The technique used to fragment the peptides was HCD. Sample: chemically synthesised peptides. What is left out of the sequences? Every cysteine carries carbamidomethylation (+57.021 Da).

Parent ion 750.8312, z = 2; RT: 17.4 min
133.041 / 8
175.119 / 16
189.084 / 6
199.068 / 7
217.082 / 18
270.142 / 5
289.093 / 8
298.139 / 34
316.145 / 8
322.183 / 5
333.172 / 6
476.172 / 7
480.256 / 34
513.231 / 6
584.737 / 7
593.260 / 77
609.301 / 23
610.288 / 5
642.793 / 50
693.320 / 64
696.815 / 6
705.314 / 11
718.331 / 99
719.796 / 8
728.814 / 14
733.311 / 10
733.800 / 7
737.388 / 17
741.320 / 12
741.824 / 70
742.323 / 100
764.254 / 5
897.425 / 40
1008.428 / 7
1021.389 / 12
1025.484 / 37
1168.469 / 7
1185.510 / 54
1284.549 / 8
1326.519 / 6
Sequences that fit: {"DTVCQCKEGTFR": "99%"}
Modified residues: only the fixed ones | Monoisotopic mass: 1499.6497 Da | Error: -1.2 ppm | Backbone bonds with an ion: 10 of 11 | Residues the ladder does not order: G9-T10
Explained peaks:
175.119,y1
322.183,y2
480.256,y4
609.301,y5
737.388,y6
897.425,y7
1025.484,y8
1185.510,y9
593.260,y9 2+
642.793,y10 2+
693.320,y11 2+
217.082,b2
316.145,b3
476.172,b4
1021.389,b8
1326.519,b11
1168.469,y9-NH3
584.737,y9-NH3 2+
199.068,b2-H2O
298.139,b3-H2O
189.084,a2
741.824,prec-H2O 2+
742.323,prec-NH3 2+